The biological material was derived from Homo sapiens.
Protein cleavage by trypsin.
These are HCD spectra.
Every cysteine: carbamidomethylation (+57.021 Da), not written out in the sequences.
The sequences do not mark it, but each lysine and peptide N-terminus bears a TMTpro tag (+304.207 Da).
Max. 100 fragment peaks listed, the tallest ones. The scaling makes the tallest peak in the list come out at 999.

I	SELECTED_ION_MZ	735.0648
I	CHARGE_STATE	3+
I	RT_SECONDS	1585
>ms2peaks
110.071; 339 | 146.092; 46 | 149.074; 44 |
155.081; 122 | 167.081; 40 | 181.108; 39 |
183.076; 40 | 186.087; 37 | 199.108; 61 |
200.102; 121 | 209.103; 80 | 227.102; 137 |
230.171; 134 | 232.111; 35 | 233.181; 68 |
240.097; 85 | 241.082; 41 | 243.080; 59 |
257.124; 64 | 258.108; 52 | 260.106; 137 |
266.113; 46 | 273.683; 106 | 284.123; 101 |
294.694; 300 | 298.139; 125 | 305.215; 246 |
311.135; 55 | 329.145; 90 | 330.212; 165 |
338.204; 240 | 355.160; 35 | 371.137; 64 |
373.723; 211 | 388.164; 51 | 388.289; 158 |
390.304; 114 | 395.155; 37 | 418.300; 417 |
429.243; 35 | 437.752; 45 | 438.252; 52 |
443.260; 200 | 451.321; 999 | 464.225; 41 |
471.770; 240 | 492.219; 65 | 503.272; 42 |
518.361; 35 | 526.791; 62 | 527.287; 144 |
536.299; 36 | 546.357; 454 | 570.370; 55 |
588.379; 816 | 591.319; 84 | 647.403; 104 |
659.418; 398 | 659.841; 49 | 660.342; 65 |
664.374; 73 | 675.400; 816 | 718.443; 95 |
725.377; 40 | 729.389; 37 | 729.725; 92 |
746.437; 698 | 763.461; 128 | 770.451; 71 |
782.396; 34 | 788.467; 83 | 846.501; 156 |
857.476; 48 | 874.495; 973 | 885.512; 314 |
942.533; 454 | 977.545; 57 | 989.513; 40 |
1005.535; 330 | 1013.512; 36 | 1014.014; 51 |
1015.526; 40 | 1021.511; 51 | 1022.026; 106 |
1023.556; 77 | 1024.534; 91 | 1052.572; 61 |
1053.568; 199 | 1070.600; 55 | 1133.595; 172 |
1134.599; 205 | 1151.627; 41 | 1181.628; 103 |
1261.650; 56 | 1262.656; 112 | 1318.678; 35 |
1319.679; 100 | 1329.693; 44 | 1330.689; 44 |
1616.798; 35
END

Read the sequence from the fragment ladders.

The precursor has m/z 735.0648 and charge 3+, which gives a neutral mass of 2202.173 Da.

Starting from water plus a proton (19.018), the y series reads from the C-terminus:
y1 451.321: +432.303 = K(+304.21)
y2 588.379: +137.058 = H
y3 659.418: +71.039 = A
y4 788.467: +129.049 = E
y5 885.512: +97.045 = P
y6 942.533: +57.021 = G
y7 1070.600: +128.067 = Q
y9 1329.693: +259.093 = perhaps C(+57.02) + V, or M + Q (order unknown)
Gap between the last y ion and the whole peptide (MH+): 873.49 = a gap (residues unknown)

b series from the N-terminal end, starting value H+ (1.007):
b1 418.300: +417.293 = L/I with the terminal +304.21
b2 546.357: +128.057 = Q
b3 675.400: +129.043 = E
b4 746.437: +71.037 = A
b5 874.495: +128.058 = Q
b6 1005.535: +131.040 = M
b7 1133.595: +128.060 = Q
b8 1261.650: +128.055 = Q
b9 1318.678: +57.028 = G

The peptide that matches is LQEAQMQQGPEAHK, with a calculated mass of 2202.171 Da. Note that the steps do not separate L from I.

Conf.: 0.99
Labelled peaks: H immonium at 110.071, internal GP at 155.081, internal AH-28 at 181.108, internal QG at 186.087, internal PE-28 at 199.108, internal AQ at 200.102, internal AH at 209.103, internal PE at 227.102, internal QM-28 at 232.111, internal QE-18 at 240.097, internal QQ at 257.124, internal QE at 258.108, internal QM at 260.106, internal GPE-18 at 266.113, internal GPE at 284.123, y(2)^2+ at 294.694, internal PEA at 298.139, tag ion at 305.215, internal QEA-18 at 311.135, internal QEA at 329.145, y(3)^2+ at 330.212, internal GPEA at 355.160, internal QMQ at 388.164, a(1) at 390.304, b(1) at 418.300, y(5)^2+ at 443.260, y(1) at 451.321, y(6)^2+ at 471.770, a(2) at 518.361, y(7)-18^2+ at 526.791, y(7)-17^2+ at 527.287, b(2) at 546.357, y(2)-18 at 570.370, y(2) at 588.379, y(8)-17^2+ at 591.319, a(3) at 647.403, y(3) at 659.418, b(3) at 675.400, a(4) at 718.443, b(4) at 746.437, y(4)-18 at 770.451, y(4) at 788.467, a(5) at 846.501, b(5)-17 at 857.476, b(5) at 874.495, y(5) at 885.512, y(6) at 942.533, a(6) at 977.545, b(6) at 1005.535, y(7)-18 at 1052.572, y(7)-17 at 1053.568, y(7) at 1070.600, b(7) at 1133.595, b(7) isotope at 1134.599, y(8)-17 at 1181.628, b(8) at 1261.650, b(9) at 1318.678, y(9) at 1329.693, y(9) isotope at 1330.689